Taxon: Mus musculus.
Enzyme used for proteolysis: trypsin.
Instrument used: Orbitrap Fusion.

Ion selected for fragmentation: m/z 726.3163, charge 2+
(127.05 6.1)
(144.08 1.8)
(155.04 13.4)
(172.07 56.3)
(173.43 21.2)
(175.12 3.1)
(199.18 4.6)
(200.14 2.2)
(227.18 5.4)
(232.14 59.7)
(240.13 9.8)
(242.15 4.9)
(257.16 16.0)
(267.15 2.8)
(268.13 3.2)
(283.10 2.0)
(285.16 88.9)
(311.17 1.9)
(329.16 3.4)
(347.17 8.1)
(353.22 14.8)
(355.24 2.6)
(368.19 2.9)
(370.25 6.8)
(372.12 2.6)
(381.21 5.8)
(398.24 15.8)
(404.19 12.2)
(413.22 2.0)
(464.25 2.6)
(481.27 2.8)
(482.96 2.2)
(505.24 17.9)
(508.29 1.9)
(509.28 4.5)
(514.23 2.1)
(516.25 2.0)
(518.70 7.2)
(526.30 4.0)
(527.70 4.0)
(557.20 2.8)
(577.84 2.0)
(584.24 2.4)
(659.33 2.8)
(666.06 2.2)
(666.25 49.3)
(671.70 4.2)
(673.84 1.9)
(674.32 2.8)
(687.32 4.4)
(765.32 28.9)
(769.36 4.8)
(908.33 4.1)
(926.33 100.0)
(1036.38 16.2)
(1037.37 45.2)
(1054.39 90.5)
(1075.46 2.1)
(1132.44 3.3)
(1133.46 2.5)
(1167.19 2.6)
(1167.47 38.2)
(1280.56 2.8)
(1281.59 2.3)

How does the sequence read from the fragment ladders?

Precursor at m/z 726.3163 and 2+, hence neutral mass 1450.618 Da.

From a start of water plus a proton (19.018), the y ions read from the C-terminal end:
y1 175.12: +156.10 = R
y2 232.14: +57.02 = G
y3 347.17: +115.03 = possibly D
y4 404.19: +57.02 = G
y5 505.24: +101.05 = T
y6 666.25: +161.01 = C(+58.01)
y7 765.32: +99.07 = V
y8 926.33: +161.01 = C(+58.01)
y9 1054.39: +128.06 = Q
y10 1167.47: +113.08 = L/I
y11 1280.56: +113.09 = L/I
From the final y ion to the full peptide (MH+): 171.07 = perhaps G + N (order unknown)

In the b series, reading runs from the N-terminus and begins at a proton (1.007):
b2 172.07: +171.06 = perhaps G + N (order unknown)
b3 285.16: +113.09 = L/I
b4 398.24: +113.08 = L/I
b5 526.30: +128.06 = Q
b6 687.32: +161.02 = C(+58.01)

What the steps support is <gap 171.06>LLQC(cm)VC(cm)TG<gap 115.03>GR; they leave the rest open. Each L may be isoleucine.

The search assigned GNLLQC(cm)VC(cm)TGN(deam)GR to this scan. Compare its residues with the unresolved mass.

171.06: GN, 171.064 by calculation
115.03: N(deam), 115.027 by calculation
Total: 1450.618 Da calculated, 1450.618 Da from the precursor.

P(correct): 99%
What each peak is: 144.08 a2; 155.04 b2-NH3; 172.07 b2; 175.12 y1; 199.18 LL-CO internal; 227.18 LL internal; 232.14 y2; 242.15 LQ internal; 257.16 a3; 267.15 b3-H2O; 268.13 b3-NH3; 285.16 b3; 329.16 y3-H2O; 347.17 y3; 355.24 LLQ internal; 370.25 a4; 381.21 b4-NH3; 398.24 b4; 404.19 y4; 505.24 y5; 508.29 b5-H2O; 509.28 b5-NH3; 516.25 LLQC(cm) internal; 518.70 y9-H2O++; 526.30 b5; 527.70 y9++; 584.24 y10++; 666.25 y6; 687.32 b6; 765.32 y7; 769.36 b7-NH3; 908.33 y8-H2O; 926.33 y8; 1036.38 y9-H2O; 1037.37 y9-NH3; 1054.39 y9; 1167.47 y10; 1280.56 y11